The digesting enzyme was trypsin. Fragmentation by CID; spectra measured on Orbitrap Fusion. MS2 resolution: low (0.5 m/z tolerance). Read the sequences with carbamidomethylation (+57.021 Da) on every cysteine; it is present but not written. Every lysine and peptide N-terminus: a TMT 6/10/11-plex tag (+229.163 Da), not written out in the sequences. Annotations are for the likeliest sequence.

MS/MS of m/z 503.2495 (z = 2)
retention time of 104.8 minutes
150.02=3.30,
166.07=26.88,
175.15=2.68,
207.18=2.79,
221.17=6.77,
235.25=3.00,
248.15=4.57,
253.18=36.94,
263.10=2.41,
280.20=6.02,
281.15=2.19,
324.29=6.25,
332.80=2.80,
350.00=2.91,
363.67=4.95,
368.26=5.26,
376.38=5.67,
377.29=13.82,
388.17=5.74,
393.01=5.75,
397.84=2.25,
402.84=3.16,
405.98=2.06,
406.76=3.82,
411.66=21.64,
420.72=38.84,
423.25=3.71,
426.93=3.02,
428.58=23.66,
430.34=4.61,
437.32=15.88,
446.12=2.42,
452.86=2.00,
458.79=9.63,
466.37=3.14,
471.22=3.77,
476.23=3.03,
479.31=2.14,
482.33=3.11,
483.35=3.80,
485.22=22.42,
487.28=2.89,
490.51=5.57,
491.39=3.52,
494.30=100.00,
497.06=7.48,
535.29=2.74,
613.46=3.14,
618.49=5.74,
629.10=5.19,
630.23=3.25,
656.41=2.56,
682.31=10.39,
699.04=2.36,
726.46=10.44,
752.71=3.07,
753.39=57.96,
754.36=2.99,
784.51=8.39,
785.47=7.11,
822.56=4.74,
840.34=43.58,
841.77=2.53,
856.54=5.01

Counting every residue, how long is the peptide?
Length: 7 residues.

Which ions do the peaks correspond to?
494.30 -> parent-H2O++ | 753.39 -> b5+ | 840.34 -> b6+ | 253.18 -> y2+ | 166.07 -> y1+ | 377.29 -> b1+ | 682.31 -> b4+ | 324.29 -> y3+ | 482.33 -> y5+ | 754.36 -> b5+ 13C

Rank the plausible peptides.
M(+15.99)FGTASF (very strong)

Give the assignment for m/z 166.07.
For m/z 166.07, the assignment is y1+: the last residue (F), charge 1+.

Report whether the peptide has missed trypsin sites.
No site was missed.

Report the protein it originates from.
Uncharacterized protein (PAPYR_6931, A0ABQ8UEA1), residues 205 to 211.

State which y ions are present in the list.
y1, y2, y3 and y5.